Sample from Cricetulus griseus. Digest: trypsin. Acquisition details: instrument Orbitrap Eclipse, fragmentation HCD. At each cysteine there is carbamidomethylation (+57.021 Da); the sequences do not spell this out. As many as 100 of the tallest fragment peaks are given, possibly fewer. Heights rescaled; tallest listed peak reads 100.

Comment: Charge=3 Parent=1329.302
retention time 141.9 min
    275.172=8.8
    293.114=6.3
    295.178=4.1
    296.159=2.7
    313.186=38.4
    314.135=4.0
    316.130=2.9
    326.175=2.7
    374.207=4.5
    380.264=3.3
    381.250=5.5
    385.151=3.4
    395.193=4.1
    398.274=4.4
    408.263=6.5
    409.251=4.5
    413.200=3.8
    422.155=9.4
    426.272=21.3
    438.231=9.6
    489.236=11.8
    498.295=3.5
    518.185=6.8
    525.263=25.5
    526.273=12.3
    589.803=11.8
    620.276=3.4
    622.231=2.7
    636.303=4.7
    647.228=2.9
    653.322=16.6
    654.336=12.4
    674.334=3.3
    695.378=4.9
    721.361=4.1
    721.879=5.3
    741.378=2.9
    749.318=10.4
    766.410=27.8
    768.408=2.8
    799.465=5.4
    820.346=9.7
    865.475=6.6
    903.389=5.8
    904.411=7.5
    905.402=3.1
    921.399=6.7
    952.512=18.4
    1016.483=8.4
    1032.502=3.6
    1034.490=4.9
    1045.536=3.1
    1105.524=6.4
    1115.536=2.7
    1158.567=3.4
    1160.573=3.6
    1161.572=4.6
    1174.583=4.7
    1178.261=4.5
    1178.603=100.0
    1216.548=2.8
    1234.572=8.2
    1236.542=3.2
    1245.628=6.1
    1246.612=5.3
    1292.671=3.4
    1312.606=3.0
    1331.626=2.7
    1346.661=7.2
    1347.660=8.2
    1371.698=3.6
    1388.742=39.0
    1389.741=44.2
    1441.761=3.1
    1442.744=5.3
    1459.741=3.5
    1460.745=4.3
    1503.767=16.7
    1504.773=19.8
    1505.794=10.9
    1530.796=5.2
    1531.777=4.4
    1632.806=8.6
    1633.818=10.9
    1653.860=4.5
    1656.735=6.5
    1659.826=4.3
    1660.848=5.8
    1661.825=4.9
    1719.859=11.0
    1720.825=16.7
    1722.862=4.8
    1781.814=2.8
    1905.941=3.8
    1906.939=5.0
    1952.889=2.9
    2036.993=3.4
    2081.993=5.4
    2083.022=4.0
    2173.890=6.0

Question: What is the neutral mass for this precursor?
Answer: 3984.884 Da [(m/z − 1.00728) × 3].

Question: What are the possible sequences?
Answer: QLAIPLYDMEATLAEYEEWSEDPIPESVLQSYQK - near certain

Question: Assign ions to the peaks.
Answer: y10 (1178.60), y12 isotope (1389.74), y12 (1388.74), b3 (313.19), y6 (766.41), y4 (525.26), b4 (426.27), y13 isotope (1504.77), y8 (952.51), y13 (1503.77), y5 (653.32), y10++ (589.80), int. PLYD (489.24), y15 (1719.86), y14 isotope (1633.82), int. PLYDME (749.32), y3 (438.23), int. EYE (422.16), y2 (275.17), y14 (1632.81), b12 isotope (1347.66), b12 (1346.66), int. WSED (518.19), y7 (865.48), b4-H2O (408.26), int. EY (293.11), b11 (1245.63), b7 (799.47), b13-NH3 (1442.74), b14 (1530.80), y16 isotope (1906.94), y5-NH3 (636.30), b10 (1174.58), y10-NH3 (1161.57), int. PLY (374.21), b4-NH3 (409.25), a4 (398.27), b13 isotope (1460.75), b15 (1659.83), b3-H2O (295.18), int. PES (314.14), y16 (1905.94), int. PESV (413.20), y12-NH3 (1371.70), y10-H2O (1160.57), b13 (1459.74), int. PLYDM (620.28), b13-H2O (1441.76), b9 (1045.54), int. EW (316.13), b3-NH3 (296.16)

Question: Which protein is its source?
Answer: Spliceosome associated factor 3, U4/U6 recycling protein (LOC100762447, A0A9J7FYV1), residues 273 to 306 (shared; other genes: 2).

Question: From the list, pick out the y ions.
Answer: y2, y3, y4, y5, y6, y7, y8, y10, y12, y13, y14, y15 and y16.

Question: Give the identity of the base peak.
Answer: The annotation at m/z 1178.603 is y10, which stands for the last 10 residues (PESVLQSYQK), charge 1+.

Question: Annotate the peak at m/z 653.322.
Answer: The ion y5 gives the peak at m/z 653.322; it corresponds to the last 5 residues (QSYQK), charge 1+.